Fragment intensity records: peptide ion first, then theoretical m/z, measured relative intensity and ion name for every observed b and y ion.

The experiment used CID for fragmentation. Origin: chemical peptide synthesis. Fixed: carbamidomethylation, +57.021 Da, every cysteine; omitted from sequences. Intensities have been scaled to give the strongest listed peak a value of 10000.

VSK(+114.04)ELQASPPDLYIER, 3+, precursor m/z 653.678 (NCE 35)
400.219 / 200 b6++
417.246 / 100 y3
429.246 / 100 b3
435.738 / 200 b7++
453.240 / 100 y7++
479.254 / 1000 b8++
501.766 / 10000 y8++
527.780 / 300 b9++
545.282 / 700 y9++
558.288 / 100 b4
580.309 / 400 y4
644.830 / 300 y11++
671.372 / 200 b5
690.362 / 100 b12++
693.393 / 100 y5
701.372 / 200 y12++
771.894 / 200 b13++
799.431 / 400 b6
870.468 / 500 b7
886.963 / 300 y14++
905.473 / 1000 y7
930.479 / 100 y15++
957.500 / 2600 b8
1002.525 / 1801 y8
1089.557 / 200 y9
1160.595 / 100 y10

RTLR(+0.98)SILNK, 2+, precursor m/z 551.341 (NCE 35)
421.266 / 400 b7++
478.288 / 10000 b8++
487.324 / 7202 y4
528.325 / 200 b4
955.568 / 100 b8

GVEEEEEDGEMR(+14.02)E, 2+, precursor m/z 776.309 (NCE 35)
286.140 / 300 b3
318.177 / 1300 y2
415.182 / 500 b4
449.218 / 2500 y3
544.225 / 1100 b5
569.222 / 100 y9++
578.260 / 800 y4
633.743 / 600 y10++
635.282 / 2700 y5
673.268 / 1300 b6
698.264 / 1801 y11++
702.783 / 10000 b12++
747.799 / 200 y12++
750.309 / 3501 y6
802.310 / 1600 b7
879.351 / 2600 y7
917.337 / 1600 b8
974.359 / 400 b9
1008.394 / 3101 y8
1103.401 / 1500 b10
1137.436 / 1700 y9
1234.442 / 1600 b11
1266.479 / 1000 y10
1395.522 / 200 y11
1404.558 / 300 b12

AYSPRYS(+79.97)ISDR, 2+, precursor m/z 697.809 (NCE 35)
235.108 / 500 b2
288.150 / 100 b5++
290.146 / 1000 y2
322.140 / 900 b3
329.134 / 200 y5++
369.682 / 100 b6++
377.178 / 4099 y3
410.665 / 100 y6++
419.193 / 400 b4
453.181 / 900 b7++
488.716 / 7202 y7++
490.262 / 7402 y4
509.723 / 2000 b8++
537.242 / 7998 y8++
553.239 / 500 b9++
575.294 / 10000 b5
580.758 / 8501 y9++
610.753 / 1000 b10++
657.260 / 3201 y5
662.290 / 2400 y10++
738.357 / 3000 b6
820.324 / 900 y6
905.355 / 1300 b7
976.425 / 500 y7
1018.439 / 1100 b8
1073.478 / 1000 y8
1105.471 / 500 b9
1160.510 / 800 y9
1220.498 / 3899 b10

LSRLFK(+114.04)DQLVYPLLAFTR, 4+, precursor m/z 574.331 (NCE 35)
212.121 / 200 y3++
247.640 / 700 y4++
276.167 / 700 y2
304.182 / 2100 y5++
357.224 / 100 b3
360.724 / 200 y6++
405.900 / 100 b9+++
409.250 / 2000 y7++
423.235 / 5498 y3
430.261 / 200 b6++
438.922 / 100 b10+++
487.775 / 800 b7++
490.782 / 900 y8++
493.277 / 1300 b11+++
494.272 / 8799 y4
525.628 / 10000 b12+++
540.316 / 200 y9++
551.804 / 500 b8++
559.982 / 500 y13+++
563.323 / 3999 b13+++
596.858 / 200 y10++
601.017 / 7900 b14+++
607.356 / 6499 y5
608.346 / 2200 b9++
609.005 / 500 y14+++
617.377 / 300 b5
624.696 / 5698 b15+++
646.700 / 200 y15+++
657.880 / 1500 b10++
660.887 / 200 y11++
673.719 / 300 b16+++
698.733 / 100 y16+++
707.402 / 400 b17+++
718.401 / 200 y12++
720.440 / 400 y6
739.412 / 3000 b11++
787.938 / 1400 b12++
817.493 / 600 y7
844.480 / 7002 b13++
901.022 / 3301 b14++
936.541 / 1100 b15++

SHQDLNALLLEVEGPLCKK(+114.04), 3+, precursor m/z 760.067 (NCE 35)
225.098 / 700 b2
261.156 / 700 y1
353.157 / 400 b3
380.213 / 800 y5++
383.678 / 400 b7++
389.251 / 1500 y2
408.723 / 1200 y6++
440.220 / 700 b8++
468.184 / 500 b4
473.245 / 300 y7++
496.762 / 2700 b9++
522.779 / 1100 y8++
549.281 / 2400 y3
553.304 / 2000 b10++
581.268 / 700 b5
587.300 / 1100 y9++
617.825 / 4399 b11++
643.842 / 700 y10++
662.365 / 600 y4
667.359 / 2100 b12++
695.311 / 600 b6
700.384 / 700 y11++
731.880 / 2000 b13++
766.348 / 600 b7
792.445 / 300 y13++
808.918 / 400 b15++
816.440 / 10000 y6
849.466 / 300 y14++
865.460 / 600 b16++
879.432 / 2800 b8
906.008 / 400 y15++
945.482 / 4900 y7
963.522 / 2300 y16++
992.516 / 3999 b9
1009.522 / 1600 b18++
1027.551 / 5000 y17++
1044.551 / 1899 y8
1105.600 / 1700 b10
1173.593 / 1100 y9
1234.643 / 1400 b11
1286.677 / 600 y10
1333.711 / 500 b12
1399.761 / 200 y11
1462.754 / 600 b13
1519.775 / 300 b14

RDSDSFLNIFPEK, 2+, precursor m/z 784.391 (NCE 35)
272.135 / 200 b2
276.155 / 200 y2
373.208 / 4700 y3
374.205 / 600 y6++
411.193 / 100 b7++
468.215 / 100 b8++
474.194 / 2500 b4
520.277 / 2300 y4
524.757 / 300 b9++
561.226 / 200 b5
598.291 / 100 b10++
633.361 / 300 y5
646.817 / 100 b11++
708.295 / 400 b6
711.338 / 200 b12++
747.404 / 600 y6
821.379 / 1000 b7
860.488 / 200 y7
935.422 / 1500 b8
1007.556 / 100 y8
1048.506 / 3899 b9
1094.588 / 2200 y9
1195.574 / 10000 b10
1296.647 / 200 y11
1421.670 / 700 b12

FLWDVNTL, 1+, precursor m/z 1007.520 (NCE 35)
446.261 / 200 y4
447.239 / 400 b3
561.288 / 300 y5
562.266 / 2700 b4
661.334 / 8301 b5
747.367 / 4099 y6
775.377 / 10000 b6
860.451 / 1300 y7
876.425 / 7402 b7

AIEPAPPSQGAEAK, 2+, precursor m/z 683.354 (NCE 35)
314.171 / 400 b3
347.193 / 100 y3
442.727 / 3701 y9++
475.251 / 200 y5
478.246 / 200 y10++
482.261 / 1100 b5
526.772 / 10000 y11++
591.293 / 3401 y12++
647.836 / 300 y13++
787.394 / 200 y8
884.447 / 3501 y9
955.484 / 200 y10
1052.537 / 2900 y11
1148.558 / 100 b12
1181.580 / 100 y12
1219.595 / 200 b13

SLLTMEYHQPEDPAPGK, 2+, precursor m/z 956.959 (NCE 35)
301.187 / 2400 y3
372.224 / 200 y4
415.255 / 100 b4
469.277 / 6099 y5
584.304 / 500 y6
675.338 / 200 b6
713.346 / 200 y7
749.835 / 200 y13++
771.351 / 100 b13++
800.359 / 600 y14++
810.399 / 4500 y8
838.401 / 200 b7
856.901 / 600 y15++
883.906 / 100 b16++
913.443 / 100 y16++
938.458 / 700 y9
975.460 / 1000 b8
1075.517 / 1700 y10
1103.519 / 5200 b9
1238.580 / 1400 y11
1329.614 / 800 b11
1367.623 / 600 y12
1444.641 / 10000 b12
1498.663 / 300 y13
1599.711 / 200 y14
1612.731 / 2900 b14
1766.805 / 100 b16

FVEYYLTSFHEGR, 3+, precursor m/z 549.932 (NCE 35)
247.144 / 1600 b2
249.625 / 100 y4++
366.675 / 300 y6++
376.187 / 500 b3
417.199 / 600 y7++
473.741 / 600 y8++
498.242 / 200 y4
539.250 / 200 b4
555.272 / 300 y9++
636.804 / 2100 y10++
645.310 / 100 y5
701.325 / 6001 y11++
702.313 / 10000 b5
732.342 / 200 y6
750.859 / 1300 y12++
815.397 / 100 b6
833.390 / 300 y7

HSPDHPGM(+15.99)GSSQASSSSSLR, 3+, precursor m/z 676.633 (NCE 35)
225.098 / 500 b2
318.669 / 100 y6++
437.178 / 200 b4
438.177 / 1000 b8++
462.267 / 500 y4
510.204 / 500 b10++
549.299 / 700 y5
553.720 / 500 b11++
574.237 / 2300 b5
577.276 / 700 y12++
617.749 / 2000 b12++
636.331 / 3301 y6
650.794 / 400 y13++
653.267 / 2000 b13++
671.290 / 2000 b6
696.784 / 1000 b14++
723.363 / 2300 y7
728.311 / 10000 b7
794.400 / 2500 y8
796.360 / 800 y16++
853.874 / 300 y17++
870.848 / 500 b18++
902.400 / 5898 y18++
922.459 / 1000 y9
945.916 / 2800 y19++
1009.491 / 700 y10
1019.400 / 200 b10
1153.544 / 200 y12
1454.654 / 200 y15

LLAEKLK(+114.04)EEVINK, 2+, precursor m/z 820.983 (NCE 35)
261.156 / 1400 y2
374.240 / 500 y3
455.790 / 800 b7++
520.311 / 200 b8++
555.350 / 2700 b5
584.832 / 1000 b9++
634.366 / 1400 b10++
668.434 / 1000 b6
672.380 / 200 y10++
690.909 / 6602 b11++
707.899 / 100 y11++
731.393 / 100 y6
747.930 / 10000 b12++
764.441 / 200 y12++
1039.615 / 1600 b8
1086.615 / 1200 y8
1168.657 / 100 b9
1267.726 / 1400 b10
1380.810 / 2700 b11

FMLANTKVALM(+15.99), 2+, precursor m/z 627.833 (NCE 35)
279.116 / 5400 b2
350.174 / 1100 y3
392.200 / 2100 b3
396.718 / 200 y7++
449.243 / 1000 y4
453.249 / 100 b8++
463.237 / 1500 b4
488.778 / 2100 y9++
545.310 / 700 b10++
554.299 / 700 y10++
577.280 / 3000 b5
678.328 / 3301 b6
792.428 / 6001 y7
806.423 / 700 b7
863.466 / 6201 y8
905.491 / 1700 b8
976.528 / 10000 b9
1089.613 / 4800 b10